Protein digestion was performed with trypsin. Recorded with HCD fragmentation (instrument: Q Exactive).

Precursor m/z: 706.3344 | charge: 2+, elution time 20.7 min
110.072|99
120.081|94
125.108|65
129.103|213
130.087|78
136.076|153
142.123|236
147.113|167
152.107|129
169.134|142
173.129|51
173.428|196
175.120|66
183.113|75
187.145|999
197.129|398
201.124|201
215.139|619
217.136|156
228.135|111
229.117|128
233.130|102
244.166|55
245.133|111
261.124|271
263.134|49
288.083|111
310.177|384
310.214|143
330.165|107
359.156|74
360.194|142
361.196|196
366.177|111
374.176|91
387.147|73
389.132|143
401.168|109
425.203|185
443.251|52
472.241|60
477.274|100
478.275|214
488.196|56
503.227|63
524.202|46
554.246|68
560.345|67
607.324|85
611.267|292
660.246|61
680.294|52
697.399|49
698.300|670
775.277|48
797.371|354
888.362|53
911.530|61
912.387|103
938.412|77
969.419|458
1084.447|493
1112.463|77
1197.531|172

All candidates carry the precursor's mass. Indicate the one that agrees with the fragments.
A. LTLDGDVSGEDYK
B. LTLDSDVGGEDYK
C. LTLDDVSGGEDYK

A; LTLDGDVSGEDYK. The b and y ion matches total 13 for A, 10 for B and 10 for C.

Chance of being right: 0.99
Explained peaks:
129.10,y1-H2O
130.09,y1-NH3
136.08,imm Y
147.11,y1
187.15,a2
197.13,b2-H2O
201.12,int(LD-CO)
215.14,b2
229.12,int(LD)
288.08,int(DGD)
310.18,y2
310.21,b3-H2O
330.17,int(TLD)
359.16,int(GDVS)
389.13,int(SGED)
401.17,int(LDGD)
425.20,y3
443.25,b4
554.25,y4
611.27,y5
680.29,y6-H2O
698.30,y6
797.37,y7
912.39,y8
969.42,y9
1084.45,y10
1197.53,y11